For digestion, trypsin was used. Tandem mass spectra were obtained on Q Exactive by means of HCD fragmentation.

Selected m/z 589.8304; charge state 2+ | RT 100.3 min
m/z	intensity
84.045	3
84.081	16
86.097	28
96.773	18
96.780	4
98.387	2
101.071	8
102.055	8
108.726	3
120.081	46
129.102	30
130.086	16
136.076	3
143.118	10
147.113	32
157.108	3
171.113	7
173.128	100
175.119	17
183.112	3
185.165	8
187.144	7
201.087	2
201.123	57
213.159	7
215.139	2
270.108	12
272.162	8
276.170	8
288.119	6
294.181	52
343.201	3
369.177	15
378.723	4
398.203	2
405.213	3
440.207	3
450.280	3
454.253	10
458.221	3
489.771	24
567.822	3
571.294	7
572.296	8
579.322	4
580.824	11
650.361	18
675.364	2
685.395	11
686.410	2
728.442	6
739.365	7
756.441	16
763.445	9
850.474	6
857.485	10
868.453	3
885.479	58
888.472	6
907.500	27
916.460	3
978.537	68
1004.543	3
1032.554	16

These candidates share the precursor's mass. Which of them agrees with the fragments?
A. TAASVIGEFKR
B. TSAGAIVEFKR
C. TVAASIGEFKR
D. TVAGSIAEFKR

TVAGSIAEFKR, listed as D. Matched b and y ions per candidate: 4 for A, 4 for B, 11 for C and 13 for D.

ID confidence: 0.99
Peaks accounted for: 175.119 (y1), 450.280 (y3), 579.322 (y4), 650.361 (y5), 763.445 (y6), 850.474 (y7), 907.500 (y8), 454.253 (y8²⁺), 978.537 (y9), 489.771 (y9²⁺), 201.123 (b2), 272.162 (b3), 1004.543 (b10), 157.108 (y1-H2O), 183.112 (b2-H2O), 398.203 (b5-H2O), 173.128 (a2), 580.824 (precursor-H2O²⁺), 143.118 (internal VA-CO), 171.113 (internal VA), 201.087 (internal AE), 276.170 (internal FK), 405.213 (internal EFK), 84.045 (Imm-E-H2O), 84.081 (Imm-K-NH3), 86.097 (Imm-L/I), 102.055 (Imm-E), 120.081 (Imm-F)